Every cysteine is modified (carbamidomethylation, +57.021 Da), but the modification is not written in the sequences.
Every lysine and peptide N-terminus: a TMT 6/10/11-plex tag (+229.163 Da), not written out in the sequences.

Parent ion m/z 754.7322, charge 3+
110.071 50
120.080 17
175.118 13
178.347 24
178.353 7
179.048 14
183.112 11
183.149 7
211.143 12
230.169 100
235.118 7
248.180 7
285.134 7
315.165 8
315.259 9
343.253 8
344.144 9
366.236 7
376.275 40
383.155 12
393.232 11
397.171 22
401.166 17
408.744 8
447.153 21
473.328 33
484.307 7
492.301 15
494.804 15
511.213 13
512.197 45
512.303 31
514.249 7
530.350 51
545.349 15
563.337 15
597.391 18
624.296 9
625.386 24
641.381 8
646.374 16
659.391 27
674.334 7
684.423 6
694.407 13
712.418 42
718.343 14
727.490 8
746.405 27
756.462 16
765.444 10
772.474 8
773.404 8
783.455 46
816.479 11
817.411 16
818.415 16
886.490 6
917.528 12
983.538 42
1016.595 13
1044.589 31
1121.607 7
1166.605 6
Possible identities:
1) GPQISAPSM(+15.99)DFNLEGPK	high
Molecular formula: C94[13C]8H162N22[15N]2O31S
Theoretical neutral mass: 2261.1768 Da
Mass error: -0.9 ppm
Share of listed intensity explained: 44%
Bond coverage: 9 of 16
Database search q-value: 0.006
Organism: Mus musculus
Labelled peaks: Imm-F (120.080), intact tag (230.169), b2-18 (366.236), y1 (376.275), PSM(+15.99)D internal (447.153), y2 (473.328), a3 (484.307), b3 (512.303), y3 (530.350), a4 (597.391), b4 (625.386), y4-18 (641.381), y4 (659.391), a5 (684.423), b5-18 (694.407), b5 (712.418), b6-18 (765.444), y5 (772.474), b6 (783.455)

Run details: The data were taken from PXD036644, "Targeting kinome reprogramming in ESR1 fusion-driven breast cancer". The study covers Homo sapiens and Mus musculus. Recorded for this sample: material: patient-derived xenograft tumor; clinical group: ER-positive breast cancer; fraction: 04. Digestion enzyme: trypsin. Acquisition: HCD on LTQ Orbitrap.